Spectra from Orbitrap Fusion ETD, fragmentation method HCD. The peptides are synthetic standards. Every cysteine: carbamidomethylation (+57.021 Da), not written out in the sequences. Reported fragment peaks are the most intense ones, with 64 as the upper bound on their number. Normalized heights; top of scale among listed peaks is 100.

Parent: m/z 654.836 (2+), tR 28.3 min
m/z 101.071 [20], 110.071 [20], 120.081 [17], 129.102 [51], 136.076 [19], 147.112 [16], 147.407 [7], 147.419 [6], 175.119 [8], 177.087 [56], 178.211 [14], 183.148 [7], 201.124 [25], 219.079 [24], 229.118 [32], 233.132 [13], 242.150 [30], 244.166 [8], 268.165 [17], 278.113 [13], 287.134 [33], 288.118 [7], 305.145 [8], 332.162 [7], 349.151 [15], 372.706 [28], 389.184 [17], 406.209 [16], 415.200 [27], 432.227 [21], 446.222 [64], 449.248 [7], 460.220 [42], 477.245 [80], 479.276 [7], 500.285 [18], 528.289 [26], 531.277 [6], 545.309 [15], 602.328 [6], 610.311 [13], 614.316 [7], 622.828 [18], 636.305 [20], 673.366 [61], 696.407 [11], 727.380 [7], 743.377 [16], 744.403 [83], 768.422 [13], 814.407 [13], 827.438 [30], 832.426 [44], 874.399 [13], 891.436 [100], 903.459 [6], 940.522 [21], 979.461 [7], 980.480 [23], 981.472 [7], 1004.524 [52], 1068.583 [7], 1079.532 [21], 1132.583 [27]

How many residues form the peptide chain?
12 amino acid residues.

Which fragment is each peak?
y2 177.09 | y3 305.15 | y6 636.31 | y8 832.43 | y9 903.46 | b3 406.21 | b4 477.25 | b6 673.37 | b7 744.40 | b7^2 372.71 | b8 891.44 | b8^2 446.22 | b9 1004.52 | b10 1132.58 | b11^2 610.31 | y3-18 287.13 | y3-17 288.12 | y8-64 768.42 | y8-18 814.41 | b3-17 389.18 | b4-17 460.22 | b7-17 727.38 | b8-64 827.44 | b9-64 940.52 | b10-64 1068.58 | a4 449.25 | precursor-64^2 622.83 | AM(+15.99) internal 219.08 | LQ internal 242.15 | APV internal 268.17 | NY internal 278.11 | YAP internal 332.16 | NYA internal 349.15 | PVAM(+15.99) internal 415.20 | PVAM(+15.99)L internal 528.29 | Imm-Q 101.07 | Imm-Y 136.08

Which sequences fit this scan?
- KNYAPVAM(+15.99)LQSA: secure

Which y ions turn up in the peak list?
y2, y3, y6, y8 and y9.